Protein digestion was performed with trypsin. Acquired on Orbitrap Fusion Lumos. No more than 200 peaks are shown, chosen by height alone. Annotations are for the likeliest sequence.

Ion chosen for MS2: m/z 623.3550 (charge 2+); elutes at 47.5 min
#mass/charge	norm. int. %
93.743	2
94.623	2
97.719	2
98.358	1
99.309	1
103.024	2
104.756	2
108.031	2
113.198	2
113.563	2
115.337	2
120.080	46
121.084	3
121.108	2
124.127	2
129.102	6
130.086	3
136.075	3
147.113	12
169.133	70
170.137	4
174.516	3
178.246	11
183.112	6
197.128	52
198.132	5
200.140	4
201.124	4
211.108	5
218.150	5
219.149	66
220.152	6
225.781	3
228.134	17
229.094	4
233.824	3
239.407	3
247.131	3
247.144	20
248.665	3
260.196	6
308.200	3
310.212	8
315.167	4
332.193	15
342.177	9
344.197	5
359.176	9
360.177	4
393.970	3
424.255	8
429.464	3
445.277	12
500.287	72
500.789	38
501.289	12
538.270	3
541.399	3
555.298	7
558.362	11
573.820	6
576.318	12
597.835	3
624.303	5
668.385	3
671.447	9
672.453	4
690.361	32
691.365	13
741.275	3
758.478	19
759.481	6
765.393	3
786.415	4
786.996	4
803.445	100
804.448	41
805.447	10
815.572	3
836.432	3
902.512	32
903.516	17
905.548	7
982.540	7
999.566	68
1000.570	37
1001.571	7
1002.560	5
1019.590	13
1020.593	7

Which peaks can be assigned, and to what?
F immonium = 120.080, F immonium 13C = 121.084, y1-H2O+ = 129.102, y1-NH3+ = 130.086, y1+ = 147.113, internal-PV-CO = 169.133, internal-PV-CO 13C = 170.137, internal-PV = 197.128, internal-PV 13C = 198.132, y2-H2O+ = 200.140, y2-NH3+ = 201.124, y2+ = 218.150, a2+ = 219.149, a2+ 13C = 220.152, b2+ = 247.144, internal-PVL = 310.212, y3-NH3+ = 315.167, y3+ = 332.193, b3+ = 344.197, internal-LNM = 359.176, internal-LNM 13C = 360.177, internal-PVLN = 424.255, y4+ = 445.277, y9++ = 500.287, y9++ 13C = 500.789, y9++ 13C2 = 501.289, internal-PVLNM = 555.298, y10++ = 573.820, y5+ = 576.318, internal-PVLNML = 668.385, y6+ = 690.361, y6+ 13C = 691.365, y7-NH3+ = 786.415, y7+ = 803.445, y7+ 13C = 804.448, y7+ 13C2 = 805.447, y8+ = 902.512, y8+ 13C = 903.516, y9-NH3+ = 982.540, y9+ = 999.566, y9+ 13C = 1000.570, y9+ 13C2 = 1001.571

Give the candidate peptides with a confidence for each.
VFPVLNMLNAK (0.99)
Likely also present: LNNFSIANLLK (2+), giving b2+ = 228.134, y2+ = 260.196, b3+ = 342.177, y5+ = 558.362, y6+ = 671.447, y7+ = 758.478, y8+ = 905.548, y9+ = 1019.590